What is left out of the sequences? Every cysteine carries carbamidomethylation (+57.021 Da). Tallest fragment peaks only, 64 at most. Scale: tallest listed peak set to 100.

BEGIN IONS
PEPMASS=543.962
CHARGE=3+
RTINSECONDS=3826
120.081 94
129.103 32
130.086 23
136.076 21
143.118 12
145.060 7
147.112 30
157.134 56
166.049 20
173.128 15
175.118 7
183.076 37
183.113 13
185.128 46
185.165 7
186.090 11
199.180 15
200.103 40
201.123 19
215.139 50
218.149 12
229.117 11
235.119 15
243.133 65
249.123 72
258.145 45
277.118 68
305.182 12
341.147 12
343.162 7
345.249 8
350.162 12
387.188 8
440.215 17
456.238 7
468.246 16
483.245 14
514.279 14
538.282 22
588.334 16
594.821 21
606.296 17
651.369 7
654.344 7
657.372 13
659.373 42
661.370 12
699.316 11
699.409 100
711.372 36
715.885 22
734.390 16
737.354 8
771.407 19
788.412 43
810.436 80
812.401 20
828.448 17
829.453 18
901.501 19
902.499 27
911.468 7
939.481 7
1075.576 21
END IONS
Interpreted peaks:
y1-H2O: 129.103
y1-NH3: 130.086
y1: 147.112
b2-NH3: 183.076
b2: 200.103
y2-NH3: 201.123
y2: 218.149
y9++: 538.282
y10++: 594.821
y5: 606.296
y11++: 651.369
y12++: 715.885
y6: 734.390
y13-NH3++: 771.407
y7-H2O: 829.453
y9: 1075.576
Best match: AQELINNLKEQMAK
Certainty: 0.90
Modified residues: none
Formula: C69H120N20O23S
Monoisotopic mass: 1628.8556 Da
Matched intensity: 22%
Taxon: Bacillus subtilis
Precursor neutral mass: 1628.864 Da
Residues whose order the peaks leave open: A1-Q2, N6-L8, E10-M12
Probable second peptide in the scan: FEVGSVYTGK (2+, m/z 543.78): b2 277.118, y3 305.182, y4 468.246, y6 654.344, y7 711.372, y8 810.436, y9 939.481

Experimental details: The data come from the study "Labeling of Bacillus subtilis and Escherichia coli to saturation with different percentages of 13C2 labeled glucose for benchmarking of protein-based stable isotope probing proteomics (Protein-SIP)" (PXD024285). The study's record names Escherichia coli and Bacillus subtilis subsp. subtilis 6051-HGW. Sample conditions: strain: ATCC 6051; material: cells; medium: Bacillus minimal medium with glucose; treatment: glucose-2-13C labeling; dose: 0% 13C2 glucose (natural abundance). Enzymatic digestion was performed using trypsin. Run on Q Exactive Plus, fragmented with HCD.